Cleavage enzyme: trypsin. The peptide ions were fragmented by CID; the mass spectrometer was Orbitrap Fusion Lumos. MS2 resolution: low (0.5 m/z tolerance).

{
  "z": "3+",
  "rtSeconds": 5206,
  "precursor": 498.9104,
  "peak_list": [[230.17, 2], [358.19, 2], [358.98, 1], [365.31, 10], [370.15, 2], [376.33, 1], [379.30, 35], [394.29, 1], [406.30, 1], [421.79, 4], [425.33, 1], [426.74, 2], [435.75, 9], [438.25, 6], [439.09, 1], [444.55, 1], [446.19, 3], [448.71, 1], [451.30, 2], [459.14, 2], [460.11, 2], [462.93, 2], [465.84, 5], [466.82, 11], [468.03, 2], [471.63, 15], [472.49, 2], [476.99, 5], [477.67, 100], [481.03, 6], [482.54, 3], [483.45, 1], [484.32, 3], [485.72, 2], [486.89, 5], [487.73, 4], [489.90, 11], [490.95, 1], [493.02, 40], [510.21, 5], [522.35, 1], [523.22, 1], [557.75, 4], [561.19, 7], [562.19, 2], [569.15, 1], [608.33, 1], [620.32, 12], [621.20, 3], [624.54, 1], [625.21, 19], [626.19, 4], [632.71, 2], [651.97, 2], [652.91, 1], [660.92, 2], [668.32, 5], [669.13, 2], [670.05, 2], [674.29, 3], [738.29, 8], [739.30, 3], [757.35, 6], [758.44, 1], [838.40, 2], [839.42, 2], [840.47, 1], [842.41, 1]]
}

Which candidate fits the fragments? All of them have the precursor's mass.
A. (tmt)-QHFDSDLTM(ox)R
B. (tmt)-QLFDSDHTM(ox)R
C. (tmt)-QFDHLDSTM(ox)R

C = (tmt)-QFDHLDSTM(ox)R.

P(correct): 98%
Fragment matches: 379.30 = b4++, 426.74 = b5-H2O++, 435.75 = b5++, 438.25 = y7++, 510.21 = y4, 620.32 = b3, 621.20 = b3 M+1, 625.21 = y5, 626.19 = y5 M+1, 738.29 = y6, 757.35 = b4, 758.44 = b4 M+1